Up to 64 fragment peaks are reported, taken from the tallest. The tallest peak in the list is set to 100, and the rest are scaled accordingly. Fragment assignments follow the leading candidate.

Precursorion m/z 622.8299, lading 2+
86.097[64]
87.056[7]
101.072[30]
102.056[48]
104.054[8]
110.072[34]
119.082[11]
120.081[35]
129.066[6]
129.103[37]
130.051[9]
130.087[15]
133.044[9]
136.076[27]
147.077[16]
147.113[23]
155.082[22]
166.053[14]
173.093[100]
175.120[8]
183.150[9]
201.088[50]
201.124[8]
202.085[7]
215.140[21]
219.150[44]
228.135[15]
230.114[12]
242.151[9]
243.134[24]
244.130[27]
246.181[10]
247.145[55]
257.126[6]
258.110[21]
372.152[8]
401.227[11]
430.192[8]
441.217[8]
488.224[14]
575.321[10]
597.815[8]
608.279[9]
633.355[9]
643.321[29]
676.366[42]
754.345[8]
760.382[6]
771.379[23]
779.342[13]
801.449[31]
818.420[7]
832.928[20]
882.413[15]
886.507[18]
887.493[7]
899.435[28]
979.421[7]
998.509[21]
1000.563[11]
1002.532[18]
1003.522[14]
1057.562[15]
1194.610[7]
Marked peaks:
147.08 → y1
430.19 → y4
643.32 → y6
771.38 → y7
899.44 → y8
998.51 → y9
247.15 → b2
129.07 → y1-H2O
130.05 → y1-NH3
201.09 → y2-NH3
754.35 → y7-NH3
882.41 → y8-NH3
441.22 → y8-H2O^2+
219.15 → a2
101.07 → imm. Q
120.08 → imm. F
Sequences that fit:
1. VFVQQGRPDAQ | very strong
Modifications: none; Calculated monoisotopic mass: 1243.6309 Da; Precursor mass error: +11.5 ppm; Bond coverage: 6 of 10; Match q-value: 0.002; Protein match: VWFA domain-containing protein (NEMVEDRAFT_v1g207953, A7S7E3); Position in protein: 5816-5826; Organism: Nematostella vectensis; Measured neutral mass: 1243.645 Da; Peptide ends: one end was not made by the enzyme

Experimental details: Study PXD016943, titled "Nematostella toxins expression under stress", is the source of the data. organism=Nematostella vectensis. Sample conditions: material: whole polyps (3 females pooled); strain: North Carolina population; treatment: control (20 °C, normal conditions). Digestion protease: trypsin. Instrument used: Q Exactive. Fragmentation used: HCD.